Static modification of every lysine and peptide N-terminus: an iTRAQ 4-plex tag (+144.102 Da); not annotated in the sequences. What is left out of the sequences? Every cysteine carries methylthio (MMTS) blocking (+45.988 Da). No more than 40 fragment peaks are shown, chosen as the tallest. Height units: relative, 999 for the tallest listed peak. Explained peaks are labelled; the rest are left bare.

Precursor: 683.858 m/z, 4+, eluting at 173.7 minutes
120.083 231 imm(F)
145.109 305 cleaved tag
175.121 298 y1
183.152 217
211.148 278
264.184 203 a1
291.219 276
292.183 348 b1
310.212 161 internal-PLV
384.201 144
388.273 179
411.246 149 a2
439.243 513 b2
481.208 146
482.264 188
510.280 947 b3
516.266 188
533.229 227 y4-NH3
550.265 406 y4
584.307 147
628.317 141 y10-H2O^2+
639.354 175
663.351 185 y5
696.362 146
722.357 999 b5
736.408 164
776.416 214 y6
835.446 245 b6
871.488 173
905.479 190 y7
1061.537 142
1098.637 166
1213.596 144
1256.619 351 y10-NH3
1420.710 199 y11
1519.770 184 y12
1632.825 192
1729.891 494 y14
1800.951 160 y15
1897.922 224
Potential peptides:
1) FFAPDLPAPLVFPDREILPYDR 99%
PTMs: only the fixed ones | Chemical formula: C129[13C]3H194N29[15N]O33 | From protein: Transcription-repair-coupling factor (mfd, A0A2W1K7B8) | Organism: Acidithiobacillus ferrooxidans | Precursor neutral mass: 2731.403 Da | Stretches of unproven order: P4-D5, P9-L10, F12-R15, P19-D21

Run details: The specimen is from Acidithiobacillus ferrooxidans ATCC 53993. The sample: strain: ATCC 53993; material: cells; itraq mix: control (114), adapted to 100 mM CdSO4 (115), 60 min shock in 75 mM CdSO4 (116). The protein sample was treated with trypsin for digestion. Acquisition instrument: TripleTOF 5600.